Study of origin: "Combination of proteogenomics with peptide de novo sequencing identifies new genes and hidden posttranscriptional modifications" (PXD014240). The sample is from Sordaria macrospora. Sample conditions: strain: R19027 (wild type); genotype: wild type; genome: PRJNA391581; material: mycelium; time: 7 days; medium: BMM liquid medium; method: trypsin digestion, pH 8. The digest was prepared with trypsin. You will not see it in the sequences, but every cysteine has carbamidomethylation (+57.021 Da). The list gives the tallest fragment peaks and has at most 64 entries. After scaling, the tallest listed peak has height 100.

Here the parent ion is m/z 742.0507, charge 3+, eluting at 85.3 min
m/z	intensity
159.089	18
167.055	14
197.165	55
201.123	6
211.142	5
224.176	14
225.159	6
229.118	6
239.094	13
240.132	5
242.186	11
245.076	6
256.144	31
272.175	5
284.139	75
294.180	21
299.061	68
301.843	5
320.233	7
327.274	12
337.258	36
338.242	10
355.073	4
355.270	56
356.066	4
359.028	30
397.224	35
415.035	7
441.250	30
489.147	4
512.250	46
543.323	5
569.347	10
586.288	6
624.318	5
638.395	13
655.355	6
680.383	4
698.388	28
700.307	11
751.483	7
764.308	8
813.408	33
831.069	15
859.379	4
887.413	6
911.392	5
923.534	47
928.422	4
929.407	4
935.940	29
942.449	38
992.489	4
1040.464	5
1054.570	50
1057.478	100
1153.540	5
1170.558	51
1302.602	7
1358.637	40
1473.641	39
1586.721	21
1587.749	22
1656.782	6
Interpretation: KLLPWLDGMLDEDEKFFK - very high, 99%
Mods: none
Formula: C105H158N22O29S
Precursor error: +0.8 ppm
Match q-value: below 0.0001
Protein's organism: Sordaria macrospora
Order not shown by the fragments: K1-L2, P4-W5, F17-K18
Matched peaks: 294.180 = y2; 441.250 = y3; 569.347 = y4; 698.388 = y5; 813.408 = y6; 942.449 = y7; 1057.478 = y8; 1170.558 = y9; 1358.637 = y11; 1473.641 = y12; 1586.721 = y13; 242.186 = b2; 355.270 = b3; 638.395 = b5; 751.483 = b6; 923.534 = b8; 1054.570 = b9; 680.383 = y5-H2O; 1040.464 = y8-NH3; 1153.540 = y9-NH3; 224.176 = b2-H2O; 225.159 = b2-NH3; 337.258 = b3-H2O; 338.242 = b3-NH3; 327.274 = a3; 201.123 = internal LD-CO; 211.142 = internal LP; 229.118 = internal LD; 245.076 = internal DE; 256.144 = internal PW-CO; 284.139 = internal PW; 397.224 = internal LPW; 489.147 = internal DEDE; 512.250 = internal PWLD; 700.307 = internal PWLDGM